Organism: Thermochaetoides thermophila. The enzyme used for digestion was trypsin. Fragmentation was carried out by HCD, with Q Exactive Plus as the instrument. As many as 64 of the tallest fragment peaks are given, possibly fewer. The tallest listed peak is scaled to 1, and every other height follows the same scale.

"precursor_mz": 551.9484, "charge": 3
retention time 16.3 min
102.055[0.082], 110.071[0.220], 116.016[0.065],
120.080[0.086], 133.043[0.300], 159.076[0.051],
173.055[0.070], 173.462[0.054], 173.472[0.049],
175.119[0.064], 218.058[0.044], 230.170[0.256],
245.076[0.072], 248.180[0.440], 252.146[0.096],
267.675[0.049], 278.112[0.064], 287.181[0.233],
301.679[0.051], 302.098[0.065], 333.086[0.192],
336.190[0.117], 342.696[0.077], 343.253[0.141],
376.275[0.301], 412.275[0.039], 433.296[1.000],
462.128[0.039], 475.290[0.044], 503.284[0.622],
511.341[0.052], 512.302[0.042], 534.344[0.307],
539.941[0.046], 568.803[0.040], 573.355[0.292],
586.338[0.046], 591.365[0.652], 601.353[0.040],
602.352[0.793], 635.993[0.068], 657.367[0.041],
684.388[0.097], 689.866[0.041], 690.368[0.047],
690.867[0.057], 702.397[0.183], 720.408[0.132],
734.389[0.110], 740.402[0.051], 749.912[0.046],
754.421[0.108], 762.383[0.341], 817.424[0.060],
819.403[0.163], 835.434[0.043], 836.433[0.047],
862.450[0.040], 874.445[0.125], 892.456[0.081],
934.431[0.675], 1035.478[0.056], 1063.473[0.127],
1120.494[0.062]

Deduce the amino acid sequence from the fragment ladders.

The precursor at m/z 551.9484, charge 3+, has a neutral mass of 1652.823 Da.

y series, reading in from the C-terminus, initial value water plus a proton (19.018):
y1 376.275: +357.257 = K(+229.16)
y2 433.296: +57.021 = G
y3 534.344: +101.048 = T
y4 591.365: +57.021 = G
y5 720.408: +129.043 = E
y6 835.434: +115.026 = D
y7 892.456: +57.022 = G
Between the last y ion and the whole peptide (MH+): 761.37 = unidentified residues

Start at 1.007 (a proton) and follow the b series from the N-terminus:
b1 343.253: +342.246 = L/I with the terminal +229.16
b2 503.284: +160.031 = C(+57.02)
b3 602.352: +99.068 = V
b4 762.383: +160.031 = C(+57.02)
b5 819.403: +57.020 = G
b6 934.431: +115.028 = D
b7 1063.473: +129.042 = E
b8 1120.494: +57.021 = G
Gap between the last b ion and the whole peptide (MH+, less water): 515.33 = unidentified residues

Matched peptide: [+229.1629]-IC[+57.0215]VC[+57.0215]GDEGTGK[+229.1629]. Calculated mass: 1652.827 Da. Note that the steps do not separate L from I.

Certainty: very high, 99%
Fragment ions:
imm(E) 102.055
imm(C(cam)) 133.043
int. GT 159.076
int. GD 173.055
int. C[+57.0215]G 218.058
whole tag 230.170
int. DE 245.076
y3 2+ 267.675
y4-H2O 2+ 287.181
int. GDE 302.098
int. C[+57.0215]GD 333.086
b1 343.253
y1 376.275
y2 433.296
int. C[+57.0215]GDE 462.128
a2 475.290
b2 503.284
y3 534.344
y4-H2O 573.355
y4 591.365
b3 602.352
y5-H2O 702.397
y5 720.408
a4 734.389
b4 762.383
y6-H2O 817.424
b5 819.403
y6 835.434
y6 isotope 836.433
y7-H2O 874.445
y7 892.456
b6 934.431
a7 1035.478
b7 1063.473
b8 1120.494